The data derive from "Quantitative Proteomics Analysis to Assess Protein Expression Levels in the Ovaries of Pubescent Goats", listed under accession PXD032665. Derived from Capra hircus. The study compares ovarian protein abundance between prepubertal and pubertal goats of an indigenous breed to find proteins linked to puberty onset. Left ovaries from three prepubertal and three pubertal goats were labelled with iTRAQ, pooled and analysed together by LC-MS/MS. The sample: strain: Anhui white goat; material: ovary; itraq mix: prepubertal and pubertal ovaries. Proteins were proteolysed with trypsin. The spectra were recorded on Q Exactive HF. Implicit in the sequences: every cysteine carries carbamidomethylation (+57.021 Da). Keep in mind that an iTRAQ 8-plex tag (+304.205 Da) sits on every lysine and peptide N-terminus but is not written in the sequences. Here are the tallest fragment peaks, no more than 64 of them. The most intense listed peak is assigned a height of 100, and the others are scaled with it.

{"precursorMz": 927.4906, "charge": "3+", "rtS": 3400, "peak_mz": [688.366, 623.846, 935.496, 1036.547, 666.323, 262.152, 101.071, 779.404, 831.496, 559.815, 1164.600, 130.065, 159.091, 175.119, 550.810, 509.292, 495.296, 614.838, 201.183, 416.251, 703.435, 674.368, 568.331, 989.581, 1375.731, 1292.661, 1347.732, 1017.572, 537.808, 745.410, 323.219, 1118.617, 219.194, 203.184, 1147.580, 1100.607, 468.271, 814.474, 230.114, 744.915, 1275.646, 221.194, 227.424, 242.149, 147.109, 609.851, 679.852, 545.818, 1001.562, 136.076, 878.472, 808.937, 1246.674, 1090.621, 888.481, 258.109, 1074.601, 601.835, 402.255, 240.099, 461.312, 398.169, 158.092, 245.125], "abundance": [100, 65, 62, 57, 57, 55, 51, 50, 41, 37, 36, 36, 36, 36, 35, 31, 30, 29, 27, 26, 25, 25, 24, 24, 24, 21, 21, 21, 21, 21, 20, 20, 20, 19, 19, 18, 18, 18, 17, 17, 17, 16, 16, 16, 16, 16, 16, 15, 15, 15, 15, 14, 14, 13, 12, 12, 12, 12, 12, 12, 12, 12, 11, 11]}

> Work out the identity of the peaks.
175.12 y1 +R, 262.15 y2 +S, 666.32 y6, 779.40 y7 +L, 878.47 y8 +V, 935.50 y9 +G, 1036.55 y10 +T, 1164.60 y11 +Q, 1292.66 y12 +Q, 461.31 b1 +R, 703.44 b3 +LE, 831.50 b4 +Q, 416.25 b4(2+), 1017.57 b5 +W, 509.29 b5(2+), 1118.62 b6 +T, 559.82 b6(2+), 1246.67 b7 +Q, 623.85 b7(2+), 1375.73 b8 +E, 688.37 b8(2+), 744.92 b9(2+) +L, 808.94 b10(2+) +Q, 158.09 y1-NH3, 245.13 y2-NH3, 1147.58 y11-NH3, 1275.65 y12-NH3, 814.47 b4-NH3, 1100.61 b6-H2O, 550.81 b6-H2O(2+), 614.84 b7-H2O(2+), 679.85 b8-NH3(2+), 989.58 a5, 1347.73 a8, 230.11 internal TQ, 240.10 internal EQ-H2O, 242.15 internal LQ, 258.11 internal EQ, 101.07 immonium Q, 159.09 immonium W, 745.41 b9(2+) iso1

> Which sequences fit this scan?
1. RLEQWTQELQQTGVLGAFESR - 99%

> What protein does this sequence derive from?
Laminin subunit beta 2 (A0A8C2SJ17), residues 1304 to 1324; number of other genes with the same peptide: 1.